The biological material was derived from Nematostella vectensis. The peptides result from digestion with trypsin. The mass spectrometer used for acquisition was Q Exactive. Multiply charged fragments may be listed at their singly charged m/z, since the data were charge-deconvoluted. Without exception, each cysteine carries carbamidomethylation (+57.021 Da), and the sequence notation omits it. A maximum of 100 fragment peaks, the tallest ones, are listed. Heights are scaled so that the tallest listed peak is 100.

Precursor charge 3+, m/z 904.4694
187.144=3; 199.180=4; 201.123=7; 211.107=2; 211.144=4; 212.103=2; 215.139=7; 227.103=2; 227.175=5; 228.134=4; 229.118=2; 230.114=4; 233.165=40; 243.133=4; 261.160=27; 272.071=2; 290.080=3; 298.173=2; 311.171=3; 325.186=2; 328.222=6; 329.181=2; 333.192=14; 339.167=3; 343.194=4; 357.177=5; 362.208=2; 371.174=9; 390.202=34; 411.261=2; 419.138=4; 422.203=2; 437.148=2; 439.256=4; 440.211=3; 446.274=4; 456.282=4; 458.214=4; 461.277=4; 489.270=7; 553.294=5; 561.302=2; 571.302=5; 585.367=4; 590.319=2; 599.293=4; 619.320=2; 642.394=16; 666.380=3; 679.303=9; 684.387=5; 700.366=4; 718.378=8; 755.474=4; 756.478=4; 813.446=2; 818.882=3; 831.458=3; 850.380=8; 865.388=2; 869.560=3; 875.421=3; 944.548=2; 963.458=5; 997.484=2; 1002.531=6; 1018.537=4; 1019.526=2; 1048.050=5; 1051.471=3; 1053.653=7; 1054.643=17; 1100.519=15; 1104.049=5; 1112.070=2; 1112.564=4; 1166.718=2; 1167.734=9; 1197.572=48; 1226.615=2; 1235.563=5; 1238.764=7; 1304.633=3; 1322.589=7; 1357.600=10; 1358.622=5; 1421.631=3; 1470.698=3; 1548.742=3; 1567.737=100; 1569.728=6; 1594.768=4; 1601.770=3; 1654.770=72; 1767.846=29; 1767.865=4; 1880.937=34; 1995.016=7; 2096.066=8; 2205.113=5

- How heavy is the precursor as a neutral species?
  A neutral mass of 2710.386 Da follows from (m/z − 1.00728) × 3.

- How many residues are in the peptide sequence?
  A total of 22 residues.

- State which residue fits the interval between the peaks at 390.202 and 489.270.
  A gap of 99.068 fits valine (V), residue mass 99.068.

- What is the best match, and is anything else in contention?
  - FIEVQTLLLSPICPHLCEDIWK | 99%

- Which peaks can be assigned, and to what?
  y2+ = 333.192; y3+ = 446.274; y4+ = 561.302; y6+ = 850.380; y7+ = 963.458; y8+ = 1100.519; y9+ = 1197.572; y9++ = 599.293; y10+ = 1357.600; y10++ = 679.303; y11+ = 1470.698; y12+ = 1567.737; y13+ = 1654.770; y14+ = 1767.865; y15+ = 1880.937; y17++ = 1048.050; y18++ = 1112.070; b2+ = 261.160; b3+ = 390.202; b4+ = 489.270; b6+ = 718.378; b7+ = 831.458; b8+ = 944.548; y13-H2O++ = 818.882; y14-H2O++ = 875.421; y18-H2O+ = 2205.113; b6-H2O+ = 700.366; b7-H2O+ = 813.446; b17-H2O++ = 1002.531; a2+ = 233.165; a3+ = 362.208; a4+ = 461.277; TL-CO internal = 187.144; LL-CO internal = 199.180; LS internal = 201.123; EV-H2O internal = 211.107; PI internal = 211.144; QT-H2O internal = 212.103; TL internal = 215.139; LL internal = 227.175; VQ internal = 228.134; EV internal = 229.118; QT internal = 230.114; IE internal = 243.133; CE-H2O internal = 272.071; CE internal = 290.080; VQT-H2O internal = 311.171; TLL internal = 328.222; VQT internal = 329.181; EVQ-H2O internal = 339.167; EVQ internal = 357.177; PIC internal = 371.174; LLSP internal = 411.261; QTLL internal = 456.282; y18++ iso1 = 1112.564

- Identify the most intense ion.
  The peak at m/z 1567.737 is the ion y12+, which here means the last 12 residues (PICPHLCEDIWK), charge 1+.